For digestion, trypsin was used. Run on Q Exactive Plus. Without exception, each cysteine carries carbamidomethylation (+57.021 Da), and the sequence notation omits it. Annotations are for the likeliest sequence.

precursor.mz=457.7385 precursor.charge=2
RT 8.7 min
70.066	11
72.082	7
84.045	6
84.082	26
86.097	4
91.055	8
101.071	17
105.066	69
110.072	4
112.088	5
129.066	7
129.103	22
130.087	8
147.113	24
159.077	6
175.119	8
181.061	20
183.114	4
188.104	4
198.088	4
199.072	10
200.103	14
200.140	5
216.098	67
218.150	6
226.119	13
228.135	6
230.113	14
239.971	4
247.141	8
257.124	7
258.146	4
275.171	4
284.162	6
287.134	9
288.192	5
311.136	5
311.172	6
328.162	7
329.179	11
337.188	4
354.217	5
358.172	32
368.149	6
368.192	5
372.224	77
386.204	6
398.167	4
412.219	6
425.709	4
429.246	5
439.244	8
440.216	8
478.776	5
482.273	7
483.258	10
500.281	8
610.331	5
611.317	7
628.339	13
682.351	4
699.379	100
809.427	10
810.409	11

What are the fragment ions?
147.113 is y1, 275.171 is y2, 372.224 is y3, 500.281 is y4, 628.339 is y5, 699.379 is y6, 216.098 is b2, 287.134 is b3, 129.103 is y1-H2O, 130.087 is y1-NH3, 258.146 is y2-NH3, 482.273 is y4-H2O, 483.258 is y4-NH3, 611.317 is y5-NH3, 682.351 is y6-NH3, 810.409 is y7-NH3, 198.088 is b2-H2O, 199.072 is b2-NH3, 398.167 is b4-NH3, 188.104 is a2, 200.103 is QA internal, 226.119 is QP internal, 257.124 is QQ internal, 328.162 is QAQ internal, 70.066 is imm P, 84.045 is imm Q-NH3, 84.082 is imm K-NH3, 101.071 is imm Q

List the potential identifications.
SQAQQPQK (99%)

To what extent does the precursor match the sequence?
Calculation gives m/z 457.7381, hence an error of +0.8 ppm.

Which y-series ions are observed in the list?
y1, y2, y3, y4, y5 and y6.

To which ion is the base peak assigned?
That peak, m/z 699.379, is y6: the last 6 residues (AQQPQK), charge 1+.